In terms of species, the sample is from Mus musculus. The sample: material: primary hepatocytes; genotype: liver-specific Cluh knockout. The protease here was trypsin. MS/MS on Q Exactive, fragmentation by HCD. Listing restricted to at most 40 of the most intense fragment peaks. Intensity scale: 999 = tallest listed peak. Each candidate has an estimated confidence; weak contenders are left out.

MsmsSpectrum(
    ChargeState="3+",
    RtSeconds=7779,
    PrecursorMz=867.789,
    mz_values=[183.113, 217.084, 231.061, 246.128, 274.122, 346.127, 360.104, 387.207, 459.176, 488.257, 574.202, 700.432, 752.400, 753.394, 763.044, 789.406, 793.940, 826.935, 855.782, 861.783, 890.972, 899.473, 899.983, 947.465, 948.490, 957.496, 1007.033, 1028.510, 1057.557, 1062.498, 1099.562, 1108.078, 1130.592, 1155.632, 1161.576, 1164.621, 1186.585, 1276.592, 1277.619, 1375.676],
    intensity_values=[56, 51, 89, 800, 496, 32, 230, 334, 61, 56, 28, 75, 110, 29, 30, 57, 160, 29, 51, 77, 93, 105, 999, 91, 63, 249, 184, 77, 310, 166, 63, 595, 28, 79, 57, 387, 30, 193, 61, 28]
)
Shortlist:
1. C[+57.0215]LLTTVDPDTGISDRKEPLETLK 90%
Modifications: carbamidomethylation on C1
Calculated monoisotopic mass: 2600.3367 Da
Organism: Mus musculus
Assignments:
mz,ion
700.43,y6
793.94,y14^2
899.98,y16^2
957.50,y17^2
1007.03,y18^2
1057.56,y19^2
1108.08,y20^2
1164.62,y21^2
274.12,b2
387.21,b3
488.26,b4
890.97,y16-H2O^2
948.49,y17-H2O^2
1099.56,y20-NH3^2
246.13,a2
861.78,p-H2O^3
217.08,internal DT